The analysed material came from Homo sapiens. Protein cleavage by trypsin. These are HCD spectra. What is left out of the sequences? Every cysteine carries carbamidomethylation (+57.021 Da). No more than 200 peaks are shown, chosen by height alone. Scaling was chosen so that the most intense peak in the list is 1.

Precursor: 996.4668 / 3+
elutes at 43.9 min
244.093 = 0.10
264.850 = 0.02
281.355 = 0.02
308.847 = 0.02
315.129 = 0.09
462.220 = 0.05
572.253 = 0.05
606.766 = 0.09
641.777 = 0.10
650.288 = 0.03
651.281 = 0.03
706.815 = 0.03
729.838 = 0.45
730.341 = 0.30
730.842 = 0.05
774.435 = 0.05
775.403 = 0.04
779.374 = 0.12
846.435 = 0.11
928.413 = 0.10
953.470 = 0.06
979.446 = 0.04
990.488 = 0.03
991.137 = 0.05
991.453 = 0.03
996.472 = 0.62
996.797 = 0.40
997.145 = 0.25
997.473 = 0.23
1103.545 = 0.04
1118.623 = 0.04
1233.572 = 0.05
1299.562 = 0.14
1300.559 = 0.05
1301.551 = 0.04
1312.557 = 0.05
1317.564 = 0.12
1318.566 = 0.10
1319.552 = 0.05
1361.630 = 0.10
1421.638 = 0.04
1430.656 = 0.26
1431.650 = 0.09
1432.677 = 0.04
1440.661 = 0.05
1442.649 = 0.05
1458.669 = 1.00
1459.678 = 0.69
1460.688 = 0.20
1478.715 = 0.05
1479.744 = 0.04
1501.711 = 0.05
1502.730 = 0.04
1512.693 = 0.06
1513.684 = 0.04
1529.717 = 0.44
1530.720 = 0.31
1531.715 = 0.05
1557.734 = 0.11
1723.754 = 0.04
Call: [+43.0058]-EAAEQAERSQSSIVPEEEQAANKGEEK
Chance of being right: 90%
Also possible: none found
Theoretical neutral mass: 2986.3752 Da; Error: +1.1 ppm; Cleavages seen: 12 of 26; Protein match: SWI/SNF-related matrix-associated actin-dependent regulator of chromatin subfamily E member 1 (SMARCE1, Q969G3); Protein positions: 306-332; Taxon: Homo sapiens; Measured neutral mass: 2986.379 Da; Order taken from the database: E1-A2, E4-R8, S9-Q10, E18-Q19, A21-K23, G24-K27
Ion assignments:
462.22	y4+
775.40	y7+
846.44	y8+
1103.55	y10+
1361.63	y12+
1458.67	y13+
729.84	y13++
1557.73	y14+
779.37	y14++
244.09	b2+
315.13	b3+
928.41	b8+
572.25	b10++
1317.56	b12+
1430.66	b13+
1529.72	b14+
1440.66	y13-H2O+
606.77	b11-H2O++
1299.56	b12-H2O+
650.29	b12-H2O++
706.82	b13-H2O++
1512.69	b14-NH3+
996.47	precursor+++
730.34	y13++ 13C
730.84	y13++ 13C2
1300.56	b12-H2O+ 13C
1301.55	b12-H2O+ 13C2
1318.57	b12+ 13C
1431.65	b13+ 13C
1459.68	y13+ 13C
1460.69	y13+ 13C2
1513.68	b14-NH3+ 13C
1530.72	b14+ 13C
1531.72	b14+ 13C2